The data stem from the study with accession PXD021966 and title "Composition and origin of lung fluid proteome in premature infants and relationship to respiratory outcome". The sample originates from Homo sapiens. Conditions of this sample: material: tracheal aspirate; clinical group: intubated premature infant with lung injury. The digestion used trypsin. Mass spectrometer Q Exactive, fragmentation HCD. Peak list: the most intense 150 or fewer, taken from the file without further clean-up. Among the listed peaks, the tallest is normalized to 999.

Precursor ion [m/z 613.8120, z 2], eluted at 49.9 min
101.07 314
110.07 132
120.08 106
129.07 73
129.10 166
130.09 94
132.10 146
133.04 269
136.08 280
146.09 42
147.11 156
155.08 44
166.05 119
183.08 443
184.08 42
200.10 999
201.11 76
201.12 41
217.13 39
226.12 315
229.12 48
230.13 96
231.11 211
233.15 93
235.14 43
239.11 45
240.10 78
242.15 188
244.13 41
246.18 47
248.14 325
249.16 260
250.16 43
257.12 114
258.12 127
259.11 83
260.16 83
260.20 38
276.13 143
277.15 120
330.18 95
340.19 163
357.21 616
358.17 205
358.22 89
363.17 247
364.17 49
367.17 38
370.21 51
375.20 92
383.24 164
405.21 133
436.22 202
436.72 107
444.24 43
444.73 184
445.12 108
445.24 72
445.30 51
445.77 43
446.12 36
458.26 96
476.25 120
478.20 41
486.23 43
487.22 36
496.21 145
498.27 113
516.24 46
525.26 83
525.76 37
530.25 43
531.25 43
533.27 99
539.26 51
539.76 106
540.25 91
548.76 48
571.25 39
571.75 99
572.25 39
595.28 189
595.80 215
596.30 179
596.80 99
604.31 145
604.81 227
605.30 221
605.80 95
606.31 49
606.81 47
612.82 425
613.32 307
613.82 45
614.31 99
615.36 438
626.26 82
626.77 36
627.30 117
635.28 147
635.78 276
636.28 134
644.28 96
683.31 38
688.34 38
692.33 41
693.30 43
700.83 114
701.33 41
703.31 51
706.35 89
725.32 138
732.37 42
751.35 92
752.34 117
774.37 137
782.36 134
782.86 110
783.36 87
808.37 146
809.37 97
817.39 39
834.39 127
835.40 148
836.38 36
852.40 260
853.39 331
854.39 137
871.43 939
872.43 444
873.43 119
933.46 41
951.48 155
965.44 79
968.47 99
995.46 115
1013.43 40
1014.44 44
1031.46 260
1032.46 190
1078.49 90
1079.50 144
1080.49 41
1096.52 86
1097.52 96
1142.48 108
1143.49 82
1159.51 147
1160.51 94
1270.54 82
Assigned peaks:
- y1 +L, 132.10
- y2 +Q, 260.16
- y3 +P, 357.21
- y4 +T, 458.26
- y8, 951.48
- y8++, 476.25
- b2 +QF, 276.13
- b3 +V, 375.20
- y2-H2O, 242.15
- y3-NH3, 340.19
- y6-NH3, 706.35
- y7-NH3, 835.40
- y8-H2O, 933.46
- b2-H2O, 258.12
- b2-NH3, 259.11
- b3-NH3, 358.17
- b4-H2O, 486.23
- b4-NH3, 487.22
- b6-H2O, 751.35
- b6-NH3, 752.34
- b9-NH3, 1078.49
- b9-H2O++, 539.26
- a1, 101.07
- a2, 248.14
- parent-H2O++, 604.81
- internal-QHT, 367.17
- internal-EQHT, 496.21
- Imm-H, 110.07
- Imm-F, 120.08
- y3 M+1, 358.22
- parent-H2O++ M+1, 605.30
Sequence: QFVEQHTPQL (near certain)
Theoretical neutral mass: 1225.6091 Da; Cleavages seen: 6 of 9; Protein match: Pulmonary surfactant-associated protein B (SFTPB, P07988); Location: 337-346; Protein's organism: Homo sapiens; Precursor neutral mass: 1225.609 Da; Termini: one end was not made by the enzyme; Order not shown by the fragments: Q1-F2, E4-H6